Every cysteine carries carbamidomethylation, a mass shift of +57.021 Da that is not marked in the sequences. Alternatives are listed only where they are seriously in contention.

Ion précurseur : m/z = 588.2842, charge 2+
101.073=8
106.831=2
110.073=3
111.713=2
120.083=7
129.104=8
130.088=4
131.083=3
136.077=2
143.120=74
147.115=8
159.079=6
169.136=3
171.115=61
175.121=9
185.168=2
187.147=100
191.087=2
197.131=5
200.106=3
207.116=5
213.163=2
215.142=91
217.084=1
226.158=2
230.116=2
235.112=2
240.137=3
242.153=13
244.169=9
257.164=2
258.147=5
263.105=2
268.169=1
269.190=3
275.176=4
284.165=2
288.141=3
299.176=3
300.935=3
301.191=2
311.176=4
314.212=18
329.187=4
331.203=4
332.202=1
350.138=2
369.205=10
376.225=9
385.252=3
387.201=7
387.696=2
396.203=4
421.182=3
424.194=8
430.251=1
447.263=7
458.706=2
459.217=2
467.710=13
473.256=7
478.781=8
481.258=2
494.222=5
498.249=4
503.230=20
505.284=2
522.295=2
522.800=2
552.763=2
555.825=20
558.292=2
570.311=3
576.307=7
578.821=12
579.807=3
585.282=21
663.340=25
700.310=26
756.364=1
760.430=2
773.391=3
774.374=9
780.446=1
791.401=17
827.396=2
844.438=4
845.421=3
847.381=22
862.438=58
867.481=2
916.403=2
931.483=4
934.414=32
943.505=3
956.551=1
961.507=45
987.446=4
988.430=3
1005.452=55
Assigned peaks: y1 = 175.121, y3 = 369.205, y4 = 498.249, y5 = 585.282, y6 = 700.310, y7 = 847.381, y7 2+ = 424.194, y8 = 934.414, y8 2+ = 467.710, y9 = 1005.452, y9 2+ = 503.230, y10 2+ = 552.763, b2 = 171.115, b3 = 242.153, b4 = 329.187, y8-H2O = 916.403, y8-H2O 2+ = 458.706, y9-H2O = 987.446, y9-NH3 = 988.430, y9-H2O 2+ = 494.222, b4-H2O = 311.176, a2 = 143.120, a4 = 301.191, VAS-H2O internal = 240.137, VAS internal = 258.147, SFD internal = 350.138, imm H = 110.073, imm F = 120.083
Suggested sequence: AVASFDSEGHR, probability 0.99
Modified residues: none
Intensity explained: 41%
Bond coverage: 9 of 10
Observed mass: 1174.554 Da
Order taken from the database: G9-H10

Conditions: Experimental condition: material: bacterial cells; medium: meat simulation medium; time: exponential growth phase. The protease here was trypsin. Measured on Q Exactive HF-X (HCD).